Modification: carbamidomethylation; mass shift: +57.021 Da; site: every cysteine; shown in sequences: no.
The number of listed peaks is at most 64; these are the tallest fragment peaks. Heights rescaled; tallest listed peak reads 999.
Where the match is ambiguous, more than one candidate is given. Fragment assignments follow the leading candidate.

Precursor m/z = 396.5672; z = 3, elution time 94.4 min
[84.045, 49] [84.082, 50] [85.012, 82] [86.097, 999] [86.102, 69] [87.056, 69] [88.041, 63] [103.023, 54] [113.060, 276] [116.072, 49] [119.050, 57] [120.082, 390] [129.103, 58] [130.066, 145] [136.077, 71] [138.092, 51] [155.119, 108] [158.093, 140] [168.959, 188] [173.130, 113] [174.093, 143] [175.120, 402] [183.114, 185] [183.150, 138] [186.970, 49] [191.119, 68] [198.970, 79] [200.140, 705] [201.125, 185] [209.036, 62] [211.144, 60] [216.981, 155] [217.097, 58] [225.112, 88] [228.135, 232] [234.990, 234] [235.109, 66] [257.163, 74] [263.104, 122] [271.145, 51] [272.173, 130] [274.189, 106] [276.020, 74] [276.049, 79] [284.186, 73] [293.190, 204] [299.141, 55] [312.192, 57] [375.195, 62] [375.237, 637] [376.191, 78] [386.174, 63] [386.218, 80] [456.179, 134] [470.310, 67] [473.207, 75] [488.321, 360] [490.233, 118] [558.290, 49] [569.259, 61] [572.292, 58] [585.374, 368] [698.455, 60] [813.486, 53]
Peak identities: 86.097 Imm-L/I | 87.056 a1 | 88.041 Imm-D | 120.082 Imm-F | 158.093 y1-17 | 173.130 int. TV-28 | 175.120 y1 | 183.114 int. TV-18 | 183.150 int. LP-28 | 200.140 a2 | 201.125 int. TV | 211.144 int. LP | 228.135 b2 | 235.109 int. FD-28 | 257.163 y2-17 | 263.104 int. FD | 274.189 y2 | 284.186 y5-18^2 | 293.190 y5^2 | 312.192 int. PLT | 375.237 y3 | 376.191 int. LFD | 470.310 y4-18 | 473.207 b4-17 | 488.321 y4 | 490.233 b4 | 585.374 y5 | 698.455 y6 | 813.486 y7
Best hit: NLFDLPLTVR [99%]
Neutral mass: 1186.680 Da

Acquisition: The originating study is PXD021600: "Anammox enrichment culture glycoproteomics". The study's record names Candidatus Kuenenia stuttgartensis and Candidatus Brocadia sapporoensis. Sample details: material: enrichment culture biomass. Protease for the digest: trypsin. The measurements used Q Exactive as the mass spectrometer and HCD for fragmentation.